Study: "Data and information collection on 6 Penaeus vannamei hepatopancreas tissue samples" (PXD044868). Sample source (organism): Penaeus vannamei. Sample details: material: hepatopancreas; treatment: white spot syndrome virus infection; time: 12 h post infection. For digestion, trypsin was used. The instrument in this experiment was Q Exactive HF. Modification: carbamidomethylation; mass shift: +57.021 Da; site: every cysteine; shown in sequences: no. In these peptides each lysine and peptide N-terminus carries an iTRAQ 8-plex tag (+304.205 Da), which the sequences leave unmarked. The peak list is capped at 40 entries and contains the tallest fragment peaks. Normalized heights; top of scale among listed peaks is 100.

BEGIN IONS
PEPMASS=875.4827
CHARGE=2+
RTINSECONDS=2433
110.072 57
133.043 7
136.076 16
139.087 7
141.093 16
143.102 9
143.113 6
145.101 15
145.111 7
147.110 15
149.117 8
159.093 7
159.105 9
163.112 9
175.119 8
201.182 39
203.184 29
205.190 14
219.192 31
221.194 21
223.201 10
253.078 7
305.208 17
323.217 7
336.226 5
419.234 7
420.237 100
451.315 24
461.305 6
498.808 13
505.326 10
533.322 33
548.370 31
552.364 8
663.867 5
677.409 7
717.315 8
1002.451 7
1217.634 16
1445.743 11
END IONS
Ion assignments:
mz,ion
451.32,y1 +K
552.36,y2 +T
1217.63,y7
420.24,b1 +D
533.32,b2 +I
505.33,a2
136.08,Y immonium
Candidates, best first:
  DIPYFEETK (98%)
PTMs: only the fixed ones | Formula: C67[13C]14H124N16[15N]2O24 | Calculated mass: 1748.9446 Da | Precursor error: +3.6 ppm | Matched intensity: 31% | Bonds covered: 4 of 8 | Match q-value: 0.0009 | Source protein: Very-long-chain (3R)-3-hydroxyacyl-CoA dehydratase (C7M84_023929, A0A3R7PUF3) | Measured neutral mass: 1748.951 Da